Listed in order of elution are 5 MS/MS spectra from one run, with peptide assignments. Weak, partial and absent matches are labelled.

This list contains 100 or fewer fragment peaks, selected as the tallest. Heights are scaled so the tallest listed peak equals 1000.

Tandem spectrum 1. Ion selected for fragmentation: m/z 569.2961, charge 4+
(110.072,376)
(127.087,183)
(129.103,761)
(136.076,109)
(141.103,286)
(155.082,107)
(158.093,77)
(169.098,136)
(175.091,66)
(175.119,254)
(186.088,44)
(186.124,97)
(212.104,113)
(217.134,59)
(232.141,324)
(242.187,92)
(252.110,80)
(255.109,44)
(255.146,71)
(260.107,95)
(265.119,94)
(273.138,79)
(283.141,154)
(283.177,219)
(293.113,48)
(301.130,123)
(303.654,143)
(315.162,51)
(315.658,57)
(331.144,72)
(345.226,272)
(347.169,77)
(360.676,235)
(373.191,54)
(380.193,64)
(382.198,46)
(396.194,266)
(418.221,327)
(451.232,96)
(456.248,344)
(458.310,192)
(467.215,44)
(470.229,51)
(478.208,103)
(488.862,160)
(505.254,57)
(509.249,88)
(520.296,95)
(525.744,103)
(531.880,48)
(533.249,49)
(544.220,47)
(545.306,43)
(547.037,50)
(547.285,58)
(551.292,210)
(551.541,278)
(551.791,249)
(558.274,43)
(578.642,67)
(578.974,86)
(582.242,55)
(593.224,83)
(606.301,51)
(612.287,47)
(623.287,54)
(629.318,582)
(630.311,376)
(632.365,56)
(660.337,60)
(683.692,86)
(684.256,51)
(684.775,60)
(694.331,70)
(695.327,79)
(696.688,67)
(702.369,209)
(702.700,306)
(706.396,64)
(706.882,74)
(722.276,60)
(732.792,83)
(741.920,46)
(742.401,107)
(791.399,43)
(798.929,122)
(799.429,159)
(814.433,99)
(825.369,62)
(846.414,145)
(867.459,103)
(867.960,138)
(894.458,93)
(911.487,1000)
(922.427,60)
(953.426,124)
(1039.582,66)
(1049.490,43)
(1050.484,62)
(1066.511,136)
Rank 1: APGGASVHNAMQ[+0.9840]LKPGKPNGWR
Reliability: fairly high
Lower-ranked matches: APGGASVHN[+0.9840]AMQLKPGKPNGWR - very low
Fragment assignments, taking the likeliest candidate: 110.072 = Imm-H | 141.103 = a2 | 158.093 = y1-NH3 | 169.098 = b2 | 175.119 = y1 | 186.088 = internal GGA | 212.104 = internal PGG | 255.146 = a4 | 283.141 = b4 | 283.177 = internal KPG | 315.162 = y5²⁺ | 396.194 = b9²⁺ | 418.221 = y3 | 456.248 = y8²⁺ | 520.296 = y9²⁺ | 551.292 = internal PGKPNG | 551.541 = y21⁴⁺ | 551.791 = y21⁴⁺ iso1 | 578.974 = y15³⁺ | 612.287 = y5-NH3 | 629.318 = y5 | 683.692 = y19³⁺ | 702.700 = y20³⁺ | 706.882 = y12²⁺ | 742.401 = y13²⁺ | 814.433 = y7 | 894.458 = y8-NH3 | 911.487 = y8 | 1039.582 = y9

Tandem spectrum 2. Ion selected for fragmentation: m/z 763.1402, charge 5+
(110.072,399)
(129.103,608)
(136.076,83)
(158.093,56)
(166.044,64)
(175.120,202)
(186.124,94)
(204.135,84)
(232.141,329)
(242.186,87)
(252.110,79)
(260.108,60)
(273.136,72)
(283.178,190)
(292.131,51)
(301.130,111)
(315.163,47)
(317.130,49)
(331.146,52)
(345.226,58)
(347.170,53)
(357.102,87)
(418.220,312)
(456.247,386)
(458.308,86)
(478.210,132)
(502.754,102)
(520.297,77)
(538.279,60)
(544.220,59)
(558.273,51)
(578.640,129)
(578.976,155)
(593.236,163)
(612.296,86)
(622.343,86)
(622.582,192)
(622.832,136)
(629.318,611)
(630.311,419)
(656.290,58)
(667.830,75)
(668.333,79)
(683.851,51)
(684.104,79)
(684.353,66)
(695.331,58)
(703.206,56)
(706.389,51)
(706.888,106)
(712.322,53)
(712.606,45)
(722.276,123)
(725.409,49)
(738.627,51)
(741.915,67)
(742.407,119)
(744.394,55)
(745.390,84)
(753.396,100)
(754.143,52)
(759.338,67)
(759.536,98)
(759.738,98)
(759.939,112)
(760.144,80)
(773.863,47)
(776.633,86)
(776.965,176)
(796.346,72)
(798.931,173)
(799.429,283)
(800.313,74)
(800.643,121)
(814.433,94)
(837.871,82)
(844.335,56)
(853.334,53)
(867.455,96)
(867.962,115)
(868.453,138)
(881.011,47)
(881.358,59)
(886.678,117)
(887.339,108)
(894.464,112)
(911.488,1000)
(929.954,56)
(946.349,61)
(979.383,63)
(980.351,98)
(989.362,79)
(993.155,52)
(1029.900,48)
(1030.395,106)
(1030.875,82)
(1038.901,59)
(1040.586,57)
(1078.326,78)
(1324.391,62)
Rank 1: HYQDC[+57.0215]MEDMDGRAPGGASVHNAMQLKPGKPNGWR with an M+1 precursor
Reliability: low
Lower-ranked matches: HYQDC[+57.0215]MEDMDGRAPGGASVHN[+0.9840]AMQLKPGKPNGWR - very low; HYQ[+0.9840]DC[+57.0215]MEDMDGRAPGGASVHNAMQLKPGKPNGWR - very low
Fragment assignments, taking the likeliest candidate: 110.072 = Imm-H | 136.076 = Imm-Y | 158.093 = y1-NH3 | 175.120 = y1 | 186.124 = internal GK | 242.186 = internal LK | 252.110 = internal HN | 260.108 = internal MQ | 273.136 = a2 | 283.178 = internal KPG | 292.131 = internal YQ | 301.130 = b2 | 315.163 = y5²⁺ | 317.130 = internal NAM | 331.146 = internal AMQ | 418.220 = y3 | 456.247 = y8²⁺ | 520.297 = y9²⁺ | 544.220 = b4 | 578.640 = y15³⁺ | 578.976 = y15³⁺ iso1 | 612.296 = y5-NH3 | 629.318 = y5 | 706.389 = y12²⁺ | 706.888 = y12²⁺ iso1 | 741.915 = y13²⁺ | 759.338 = p-H2O⁵⁺ | 759.536 = p-NH3⁵⁺ | 759.738 = p-NH3⁵⁺ iso1 | 759.939 = p-NH3⁵⁺ iso2 | 760.144 = p-NH3⁵⁺ iso3 | 798.931 = y14²⁺ | 799.429 = y14²⁺ iso1 | 814.433 = y7 | 844.335 = b23³⁺ | 867.455 = y15²⁺ | 867.962 = y15²⁺ iso1 | 894.464 = y8-NH3 | 911.488 = y8 | 946.349 = b17²⁺ | 1030.395 = b19-H2O²⁺

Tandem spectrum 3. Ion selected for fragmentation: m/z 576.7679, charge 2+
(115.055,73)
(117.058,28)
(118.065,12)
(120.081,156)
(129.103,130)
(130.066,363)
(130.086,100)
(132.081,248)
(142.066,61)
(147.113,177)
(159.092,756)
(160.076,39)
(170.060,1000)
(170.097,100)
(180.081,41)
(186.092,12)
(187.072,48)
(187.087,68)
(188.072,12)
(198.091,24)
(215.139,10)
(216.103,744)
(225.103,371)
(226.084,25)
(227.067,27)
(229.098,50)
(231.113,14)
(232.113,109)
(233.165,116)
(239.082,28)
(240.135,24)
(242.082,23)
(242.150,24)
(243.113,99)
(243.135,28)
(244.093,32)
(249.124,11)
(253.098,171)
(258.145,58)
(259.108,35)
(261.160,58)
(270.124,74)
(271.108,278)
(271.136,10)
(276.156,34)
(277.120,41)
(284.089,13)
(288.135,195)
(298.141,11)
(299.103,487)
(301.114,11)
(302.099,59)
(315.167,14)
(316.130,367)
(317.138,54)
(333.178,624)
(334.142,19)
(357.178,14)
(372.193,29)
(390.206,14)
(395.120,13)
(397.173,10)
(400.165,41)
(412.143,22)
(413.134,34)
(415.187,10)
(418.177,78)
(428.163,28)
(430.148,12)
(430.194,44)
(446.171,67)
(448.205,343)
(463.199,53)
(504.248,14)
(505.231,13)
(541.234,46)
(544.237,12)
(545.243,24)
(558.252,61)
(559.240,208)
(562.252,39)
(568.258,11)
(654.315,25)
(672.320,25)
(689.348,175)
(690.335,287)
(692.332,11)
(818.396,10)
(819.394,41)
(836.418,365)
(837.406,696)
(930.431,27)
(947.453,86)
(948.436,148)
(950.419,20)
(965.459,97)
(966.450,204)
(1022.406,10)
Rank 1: WEFLQDGEK with an M+1 precursor
Reliability: fairly high
Lower-ranked matches: WEFLQ[+0.9840]DGEK - very low
Fragment assignments, taking the likeliest candidate: 120.081 = Imm-F | 129.103 = y1-H2O | 130.086 = y1-NH3 | 147.113 = y1 | 159.092 = Imm-W | 258.145 = y2-H2O | 276.156 = y2 | 284.089 = internal DGE-H2O | 288.135 = a2 | 301.114 = internal QDG | 302.099 = internal DGE | 315.167 = y3-H2O | 316.130 = b2 | 333.178 = y3 | 357.178 = internal LQD | 372.193 = internal EFL-H2O | 390.206 = internal EFL | 430.194 = y4-H2O | 448.205 = y4 | 463.199 = b3 | 504.248 = internal FLQD | 558.252 = y5-H2O | 559.240 = y5-NH3 | 672.320 = y6-NH3 | 689.348 = y6 | 819.394 = y7-NH3 | 836.418 = y7 | 947.453 = y8-H2O | 948.436 = y8-NH3 | 965.459 = y8

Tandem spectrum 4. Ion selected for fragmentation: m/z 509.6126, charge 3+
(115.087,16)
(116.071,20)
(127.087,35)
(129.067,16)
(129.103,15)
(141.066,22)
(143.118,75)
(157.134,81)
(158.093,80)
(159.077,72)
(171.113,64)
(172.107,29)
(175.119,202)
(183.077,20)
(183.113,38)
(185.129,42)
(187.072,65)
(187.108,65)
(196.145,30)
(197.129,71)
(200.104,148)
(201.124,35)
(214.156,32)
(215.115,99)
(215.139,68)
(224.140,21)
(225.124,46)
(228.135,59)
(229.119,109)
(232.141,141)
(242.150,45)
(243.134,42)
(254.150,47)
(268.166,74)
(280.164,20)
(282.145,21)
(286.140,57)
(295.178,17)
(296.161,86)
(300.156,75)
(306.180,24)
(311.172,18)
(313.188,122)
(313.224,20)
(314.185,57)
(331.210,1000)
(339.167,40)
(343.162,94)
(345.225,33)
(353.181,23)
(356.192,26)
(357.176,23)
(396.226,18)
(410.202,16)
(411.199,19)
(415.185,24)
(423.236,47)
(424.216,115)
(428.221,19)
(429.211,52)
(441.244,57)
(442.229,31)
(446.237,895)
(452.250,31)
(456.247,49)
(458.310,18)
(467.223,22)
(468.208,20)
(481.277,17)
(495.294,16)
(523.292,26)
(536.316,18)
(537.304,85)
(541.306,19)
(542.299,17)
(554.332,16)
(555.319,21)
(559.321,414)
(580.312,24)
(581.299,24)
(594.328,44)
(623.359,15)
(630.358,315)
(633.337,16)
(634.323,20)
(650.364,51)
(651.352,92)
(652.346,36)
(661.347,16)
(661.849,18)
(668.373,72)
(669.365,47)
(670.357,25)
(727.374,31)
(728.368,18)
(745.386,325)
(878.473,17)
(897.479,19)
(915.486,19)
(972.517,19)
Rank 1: QLAQLGGLDALDVGR with an M+1 precursor
Reliability: fairly high
Fragment assignments: 143.118 = internal LG-CO | 157.134 = internal LA-CO | 158.093 = y1-NH3 | 159.077 = internal DA-CO | 171.113 = internal LG | 172.107 = internal AQ-CO | 175.119 = y1 | 185.129 = internal LA | 187.072 = internal DA | 200.104 = internal AQ | 201.124 = internal LD-CO | 214.156 = a2 | 215.115 = y2-NH3 | 224.140 = b2-H2O | 225.124 = b2-NH3 | 228.135 = internal LGG | 229.119 = internal LD | 232.141 = y2 | 242.150 = b2 | 280.164 = y5²⁺ | 286.140 = internal GLD | 295.178 = b3-H2O | 296.161 = b3-NH3 | 300.156 = internal LDA | 313.188 = b3 | 314.185 = y3-NH3 | 331.210 = y3 | 343.162 = internal GGLD | 356.192 = internal QLGG | 357.176 = internal GLDA | 415.185 = internal DALD | 423.236 = b4-H2O | 424.216 = b4-NH3 | 429.211 = y4-NH3 | 441.244 = b4 | 446.237 = y4 | 536.316 = b5-H2O | 537.304 = b5-NH3 | 541.306 = y5-H2O | 542.299 = y5-NH3 | 554.332 = b5 | 559.321 = y5 | 594.328 = b6-NH3 | 630.358 = y6 | 650.364 = b7-H2O | 651.352 = b7-NH3 | 668.373 = b7 | 727.374 = y7-H2O | 745.386 = y7 | 878.473 = b9-H2O | 897.479 = y9-H2O | 915.486 = y9 | 972.517 = y10

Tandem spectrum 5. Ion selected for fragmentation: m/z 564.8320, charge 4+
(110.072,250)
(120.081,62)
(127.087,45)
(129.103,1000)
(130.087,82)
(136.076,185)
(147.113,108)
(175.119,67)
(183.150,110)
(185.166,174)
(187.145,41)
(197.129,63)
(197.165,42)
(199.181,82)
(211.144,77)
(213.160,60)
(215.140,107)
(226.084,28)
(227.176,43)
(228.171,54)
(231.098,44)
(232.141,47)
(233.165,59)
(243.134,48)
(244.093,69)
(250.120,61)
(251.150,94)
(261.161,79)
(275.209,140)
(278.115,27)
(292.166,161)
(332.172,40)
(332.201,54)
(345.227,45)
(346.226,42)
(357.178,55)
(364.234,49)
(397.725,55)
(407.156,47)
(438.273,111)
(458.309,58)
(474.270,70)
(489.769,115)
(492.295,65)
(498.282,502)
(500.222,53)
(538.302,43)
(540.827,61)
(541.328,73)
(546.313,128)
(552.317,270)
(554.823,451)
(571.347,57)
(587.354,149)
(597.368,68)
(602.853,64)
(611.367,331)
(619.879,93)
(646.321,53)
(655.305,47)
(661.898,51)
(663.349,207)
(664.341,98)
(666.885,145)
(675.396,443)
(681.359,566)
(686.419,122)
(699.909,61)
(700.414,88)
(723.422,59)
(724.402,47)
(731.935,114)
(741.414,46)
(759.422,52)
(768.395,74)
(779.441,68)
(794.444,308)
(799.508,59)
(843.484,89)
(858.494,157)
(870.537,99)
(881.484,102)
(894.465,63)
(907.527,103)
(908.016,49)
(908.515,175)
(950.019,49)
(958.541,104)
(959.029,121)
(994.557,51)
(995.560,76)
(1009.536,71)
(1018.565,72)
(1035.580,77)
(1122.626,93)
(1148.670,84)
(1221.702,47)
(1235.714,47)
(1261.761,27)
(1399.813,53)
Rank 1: KVITESTVHLIQLLENYKK
Reliability: high
Fragment assignments: 110.072 = Imm-H | 129.103 = y1-H2O | 130.087 = y1-NH3 | 136.076 = Imm-Y | 147.113 = y1 | 185.166 = internal VI-CO | 187.145 = internal IT-CO | 197.129 = internal IT-H2O | 199.181 = internal LI-CO | 211.144 = b2-NH3 | 213.160 = internal VI | 215.140 = internal IT | 226.084 = internal EN-H2O | 227.176 = internal LI | 228.171 = b2 | 231.098 = internal TE | 243.134 = internal LE | 244.093 = internal EN | 250.120 = internal NY-CO | 251.150 = internal HL | 275.209 = y2 | 278.115 = internal NY | 292.166 = internal YK | 357.178 = internal LEN | 364.234 = internal HLI | 397.725 = y6²⁺ | 407.156 = internal ENY | 438.273 = y3 | 489.769 = b9-NH3²⁺ | 492.295 = internal HLIQ | 498.282 = b9²⁺ | 546.313 = b10-NH3²⁺ | 552.317 = y4 | 554.823 = b10²⁺ | 571.347 = b5 | 602.853 = b11-NH3²⁺ | 611.367 = b11²⁺ | 663.349 = y5-H2O | 666.885 = b12-NH3²⁺ | 675.396 = b12²⁺ | 681.359 = y5 | 699.909 = y11²⁺ | 700.414 = y11²⁺ iso1 | 723.422 = b13-NH3²⁺ | 731.935 = b13²⁺ | 741.414 = b7-H2O | 759.422 = b7 | 794.444 = y6 | 843.484 = y14²⁺ | 858.494 = b8 | 907.527 = y7 | 908.016 = y15²⁺ | 950.019 = y16-NH3²⁺ | 958.541 = y16²⁺ | 995.560 = b9 | 1018.565 = y8-NH3 | 1035.580 = y8 | 1148.670 = y9 | 1261.761 = y10

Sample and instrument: organism=Homo sapiens. Peptides were produced with trypsin as the protease. Precursors were fragmented using HCD.